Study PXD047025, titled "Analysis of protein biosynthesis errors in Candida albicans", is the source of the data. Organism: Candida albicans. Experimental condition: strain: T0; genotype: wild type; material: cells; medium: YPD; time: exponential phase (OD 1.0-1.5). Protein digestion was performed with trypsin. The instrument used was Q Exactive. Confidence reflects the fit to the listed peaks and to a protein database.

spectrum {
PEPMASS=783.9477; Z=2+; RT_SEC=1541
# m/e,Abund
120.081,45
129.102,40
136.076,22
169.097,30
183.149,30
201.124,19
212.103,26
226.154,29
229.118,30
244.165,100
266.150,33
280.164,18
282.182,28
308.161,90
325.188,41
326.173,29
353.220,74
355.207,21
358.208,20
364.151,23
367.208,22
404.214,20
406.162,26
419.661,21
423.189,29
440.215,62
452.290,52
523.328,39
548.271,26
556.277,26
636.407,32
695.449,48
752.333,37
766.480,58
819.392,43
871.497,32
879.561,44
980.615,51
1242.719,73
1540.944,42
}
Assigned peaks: 244.165 -> y2 | 695.449 -> y7 | 766.480 -> y8 | 879.561 -> y9 | 980.615 -> y10 | 1242.719 -> y12 | 212.103 -> b2 | 325.188 -> b3 | 440.215 -> b4 | 129.102 -> y1-H2O | 226.154 -> y2-H2O | 308.161 -> b3-NH3 | 423.189 -> b4-NH3 | 169.097 -> internal-AP | 201.124 -> internal-ID-CO | 229.118 -> internal-ID | 282.182 -> internal-IAP | 326.173 -> internal-PID | 353.220 -> internal-IAPA | 364.151 -> internal-DFT | 452.290 -> internal-PALAV | 120.081 -> immonium F
Leading candidate: NPIDFTIAPALAVPK
Reliability: 99%
Modified residues: none
Calculated mass: 1565.8817 Da
Error: -0.6 ppm
Protein match: Acetyl-CoA acetyltransferase (ERG10, A0A1D8PH52)
Protein positions: 288-302
Order taken from the database: N1-P2, P9-V13, P14-K15